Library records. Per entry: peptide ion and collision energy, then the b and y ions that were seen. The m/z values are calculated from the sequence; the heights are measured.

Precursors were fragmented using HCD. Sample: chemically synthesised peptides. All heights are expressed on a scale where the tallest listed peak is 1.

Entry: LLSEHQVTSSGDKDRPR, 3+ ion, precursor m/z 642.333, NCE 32
175.119[0.064] y1,214.640[0.198] y3²⁺,227.175[0.169] b2,272.172[0.050] y2,314.207[0.042] b3
336.201[0.282] y5²⁺,428.273[0.081] y3,509.257[0.070] y9²⁺,543.300[0.029] y4,559.781[0.140] y10²⁺
580.309[0.043] b5,609.315[0.227] y11²⁺,671.395[0.082] y5,673.345[0.344] y12²⁺,708.367[0.064] b6
741.874[0.339] y13²⁺,806.395[0.147] y14²⁺,849.911[1.000] y15²⁺,906.453[0.080] y16²⁺,1254.596[0.033] b12
1497.718[0.028] b14

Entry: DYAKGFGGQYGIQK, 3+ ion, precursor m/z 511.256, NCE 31
147.113[0.249] y1,275.171[0.331] y2,279.098[0.335] b2,304.674[0.090] y5²⁺,350.135[0.059] b3
388.255[0.104] y3,398.685[0.008] b8²⁺,445.277[0.853] y4,478.230[0.011] b4,499.259[0.015] y9²⁺
591.817[0.174] y11²⁺,608.340[1.000] y5,627.336[0.422] y12²⁺,629.299[0.031] b12²⁺,682.320[0.102] b6
708.867[0.026] y13²⁺,736.399[0.078] y6,739.341[0.080] b7,793.420[0.080] y7,796.362[0.116] b8
850.442[0.194] y8,924.421[0.142] b9,997.510[0.046] y9,1054.532[0.305] y10,1144.506[0.027] b11

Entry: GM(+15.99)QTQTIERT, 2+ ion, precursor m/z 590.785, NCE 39
120.066[0.036] y1,205.064[0.604] b2,276.167[0.619] y2,333.123[0.164] b3,405.209[0.582] y3
434.170[0.104] b4,518.293[0.683] y4,619.341[1.000] y5,747.400[0.899] y6,848.447[0.995] y7
976.506[0.780] y8

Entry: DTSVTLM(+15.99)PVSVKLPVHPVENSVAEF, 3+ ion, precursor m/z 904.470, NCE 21
166.086[0.537] y1,217.082[0.181] b2,295.129[0.274] y2,304.114[0.097] b3,366.166[0.241] y3
403.182[0.154] b4,504.230[0.124] b5,617.314[0.084] b6,764.349[0.192] b7,860.969[0.076] b16²⁺
974.531[0.551] y18²⁺,1048.048[0.472] y19²⁺,1104.590[0.245] y20²⁺,1124.088[0.340] b21²⁺,1146.571[0.123] b11
1155.114[0.860] y21²⁺,1173.622[0.903] b22²⁺,1204.648[0.141] y22²⁺,1209.141[1.000] b23²⁺,1248.164[0.147] y23²⁺
1273.662[0.371] b24²⁺,1274.666[0.107] b12